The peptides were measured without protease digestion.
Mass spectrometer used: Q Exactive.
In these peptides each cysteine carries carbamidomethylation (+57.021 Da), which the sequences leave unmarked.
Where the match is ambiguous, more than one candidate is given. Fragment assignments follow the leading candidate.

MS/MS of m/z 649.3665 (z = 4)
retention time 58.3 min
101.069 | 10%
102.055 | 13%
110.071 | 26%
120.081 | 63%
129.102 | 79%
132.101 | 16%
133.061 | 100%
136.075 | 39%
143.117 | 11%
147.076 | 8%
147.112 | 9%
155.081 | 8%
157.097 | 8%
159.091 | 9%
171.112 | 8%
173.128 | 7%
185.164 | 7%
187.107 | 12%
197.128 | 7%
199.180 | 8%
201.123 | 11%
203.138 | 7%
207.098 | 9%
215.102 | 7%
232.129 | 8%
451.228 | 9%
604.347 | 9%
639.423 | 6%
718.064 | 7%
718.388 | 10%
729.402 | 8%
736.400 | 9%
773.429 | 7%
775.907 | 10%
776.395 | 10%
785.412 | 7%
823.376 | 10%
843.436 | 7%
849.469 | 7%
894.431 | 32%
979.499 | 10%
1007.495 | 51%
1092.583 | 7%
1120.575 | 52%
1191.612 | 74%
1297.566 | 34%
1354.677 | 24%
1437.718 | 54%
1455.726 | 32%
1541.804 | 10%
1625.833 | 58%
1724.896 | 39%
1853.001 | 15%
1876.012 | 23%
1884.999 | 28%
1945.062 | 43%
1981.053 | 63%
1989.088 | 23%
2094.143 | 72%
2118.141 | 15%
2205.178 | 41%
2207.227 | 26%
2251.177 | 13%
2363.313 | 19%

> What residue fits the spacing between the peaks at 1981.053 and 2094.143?
That is a gap of 113.090, so it matches leucine or isoleucine (L/I) (residue mass 113.084).

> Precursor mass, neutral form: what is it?
A neutral mass of 2593.437 Da follows from (m/z − 1.00728) × 4.

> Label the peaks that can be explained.
y1+ +N	133.061
y2+ +V	232.129
b7+	823.376
b8+ +A	894.431
b9+ +L	1007.495
b10+ +L	1120.575
b11+ +A	1191.612
b12+ +Y	1354.677
b13+ +T	1455.726
b15+ +LG	1625.833
b16+ +V	1724.896
b17+ +K	1853.001
b18+ +Q	1981.053
b19+ +L	2094.143
b20+ +I	2207.227
b20+++	736.400
b22+ +VG	2363.313
y2-NH3+	215.102
b13-H2O+	1437.718
b14-H2O++	775.907
b14-NH3++	776.395
a9+	979.499
a10+	1092.583
int. GV-CO	129.102
int. LG-CO	143.117
int. GV	157.097
int. LG	171.112
int. EHAL	451.228
imm. E	102.055
imm. H	110.071
imm. Y	136.075

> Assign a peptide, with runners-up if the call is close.
NGQTREHALLAYTLGVKQLIVGVN
Probability: 99%

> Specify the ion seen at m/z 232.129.
m/z 232.129 is assigned as y2+, that is, the last 2 residues (VN), charge 1+.

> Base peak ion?
That's y1+ at m/z 133.061, in other words the last residue (N), charge 1+.